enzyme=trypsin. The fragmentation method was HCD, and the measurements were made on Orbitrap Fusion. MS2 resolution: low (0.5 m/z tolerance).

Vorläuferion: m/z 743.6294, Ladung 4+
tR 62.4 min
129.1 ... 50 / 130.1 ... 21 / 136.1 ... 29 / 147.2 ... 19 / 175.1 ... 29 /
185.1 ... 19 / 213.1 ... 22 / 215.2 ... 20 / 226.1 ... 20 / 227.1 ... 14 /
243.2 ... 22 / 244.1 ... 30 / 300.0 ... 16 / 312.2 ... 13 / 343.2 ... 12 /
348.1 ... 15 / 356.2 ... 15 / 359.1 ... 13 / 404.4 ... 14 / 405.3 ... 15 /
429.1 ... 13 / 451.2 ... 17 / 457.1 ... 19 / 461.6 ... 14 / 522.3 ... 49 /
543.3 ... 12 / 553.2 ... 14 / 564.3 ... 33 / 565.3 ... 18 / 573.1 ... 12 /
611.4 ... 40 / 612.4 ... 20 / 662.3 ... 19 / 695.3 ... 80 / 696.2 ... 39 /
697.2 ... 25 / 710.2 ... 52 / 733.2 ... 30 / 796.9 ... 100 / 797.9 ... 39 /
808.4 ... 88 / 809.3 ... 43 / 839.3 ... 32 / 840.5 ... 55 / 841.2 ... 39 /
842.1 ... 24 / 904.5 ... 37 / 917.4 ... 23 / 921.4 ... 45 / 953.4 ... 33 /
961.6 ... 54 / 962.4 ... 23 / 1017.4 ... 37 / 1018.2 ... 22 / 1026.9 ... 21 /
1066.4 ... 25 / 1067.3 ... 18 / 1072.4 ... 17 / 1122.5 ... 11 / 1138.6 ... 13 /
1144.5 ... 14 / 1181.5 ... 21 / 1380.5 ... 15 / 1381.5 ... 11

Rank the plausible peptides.
1. HEIALMLLENGASPDAKDNLESTPLHR, 99%

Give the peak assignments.
- b7, 808.4
- b6, 695.3
- y15^2, 840.5
- y18^2, 961.6
- y6, 710.2
- y4, 522.3
- b8, 921.4
- b7 M+1, 809.3
- b11^2, 611.4
- y23^3, 841.2
- b6 M+1, 696.2
- y17^2, 904.5
- b5, 564.3
- b18^2, 953.4
- y7, 839.3
- y1, 175.1
- y9, 1066.4
- y3^2, 213.1
- y10, 1181.5
- b4^2, 226.1
- y9 M+1, 1067.3
- b4, 451.2
- b6^2, 348.1
- y12, 1380.5
- y2 or y5^2, 312.2
- b21-18^2, 1122.5
- y12 M+1, 1381.5

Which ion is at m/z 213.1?
m/z 213.1 is assigned as y3^2, that is, the last 3 residues (LHR), charge 2+.

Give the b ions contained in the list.
b4, b5, b6, b7, b8, b11 and b18.

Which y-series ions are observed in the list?
y1, y3, y4, y6, y7, y9, y10, y12, y15, y17, y18 and y23.

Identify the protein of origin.
26S proteasome non-ATPase regulatory subunit 10 (XELAEV_18042144mg, A0A974C393), residues 163 to 189; the same sequence is also encoded elsewhere (other genes: 3).